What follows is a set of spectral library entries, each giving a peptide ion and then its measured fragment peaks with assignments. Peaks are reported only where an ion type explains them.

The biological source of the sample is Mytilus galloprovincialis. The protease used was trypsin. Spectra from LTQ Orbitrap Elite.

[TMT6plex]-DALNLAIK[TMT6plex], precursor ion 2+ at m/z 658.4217
230.170: 999 (whole tag); 299.171: 98 (internal-ALN)
345.197: 735 (b1); 376.276: 654 (y1)
388.239: 284 (a2); 416.234: 585 (b2)
489.359: 353 (y2); 501.323: 199 (a3)
529.319: 427 (b3); 560.396: 403 (y3)
615.363: 131 (a4); 643.361: 974 (b4)
649.906: 35 (precursor-NH3²⁺); 673.481: 146 (y4)
728.450: 244 (a5); 756.445: 590 (b5)
787.524: 137 (y5); 799.486: 79 (a6)
810.457: 53 (b6-NH3); 827.481: 530 (b6)
900.609: 89 (y6); 940.561: 76 (b7)
971.643: 70 (y7)
Assignment confidence: secure, 98%

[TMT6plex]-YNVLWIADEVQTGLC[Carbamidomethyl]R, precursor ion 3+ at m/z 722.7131
159.092: 580 (imm W); 175.119: 106 (y1)
187.072: 105 (internal-AD); 230.171: 136 (whole tag)
245.076: 59 (internal-DE); 272.176: 85 (internal-LW-CO)
300.172: 61 (internal-LW); 316.115: 106 (internal-ADE)
318.123: 208 (y2-NH3); 335.151: 71 (y2)
393.234: 125 (b1); 479.283: 103 (a2)
505.256: 144 (y4); 507.278: 596 (b2)
578.351: 317 (a3); 588.292: 61 (y5-H2O)
606.305: 126 (y5); 606.345: 705 (b3)
691.433: 155 (a4); 719.430: 999 (b4)
734.364: 117 (y6); 962.478: 107 (y8)
1077.503: 117 (y9)
Assignment confidence: secure, 99%

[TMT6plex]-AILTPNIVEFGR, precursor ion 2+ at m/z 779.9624
120.080: 173 (imm F); 158.092: 167 (y1-NH3)
175.119: 231 (y1); 215.114: 76 (y2-NH3)
230.170: 999 (whole tag); 273.212: 381 (a1)
301.207: 598 (b1); 325.187: 183 (internal-PNI)
379.209: 161 (y3); 386.297: 129 (a2)
414.291: 341 (b2); 527.374: 265 (b3)
553.296: 112 (internal-PNIVE); 628.422: 323 (b4)
839.515: 338 (b6); 931.492: 250 (y8)
1258.705: 127 (y11)
Assignment confidence: secure, 99%

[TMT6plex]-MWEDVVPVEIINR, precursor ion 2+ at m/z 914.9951
159.092: 115 (imm W); 175.119: 349 (y1)
230.170: 922 (whole tag); 272.137: 113 (y2-NH3)
289.163: 57 (y2); 326.171: 570 (internal-PVE)
333.215: 238 (a1); 361.210: 362 (b1)
402.246: 86 (y3); 431.156: 108 (internal-WED)
439.254: 237 (internal-PVEI); 515.330: 105 (y4)
791.359: 999 (b4); 840.497: 332 (y7)
890.425: 500 (b5); 939.562: 120 (y8)
989.496: 461 (b6); 1038.631: 386 (y9)
1153.647: 147 (y10); 1314.648: 80 (b9)
Assignment confidence: secure, 99%

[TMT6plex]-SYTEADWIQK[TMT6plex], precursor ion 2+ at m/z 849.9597
136.076: 76 (imm Y); 159.092: 143 (imm W)
230.170: 999 (whole tag); 289.207: 107 (a1)
317.202: 266 (b1); 376.276: 219 (y1)
452.270: 124 (a2); 480.266: 156 (b2)
487.308: 48 (y2-NH3); 504.334: 220 (y2)
553.316: 42 (a3); 581.314: 102 (b3)
617.418: 146 (y3); 682.359: 78 (a4)
710.354: 205 (b4); 753.397: 46 (a5)
781.388: 80 (b5); 803.501: 124 (y4)
878.405: 44 (b6-H2O); 896.420: 859 (b6)
1054.499: 112 (a7); 1082.499: 166 (b7)
Assignment confidence: secure, 99%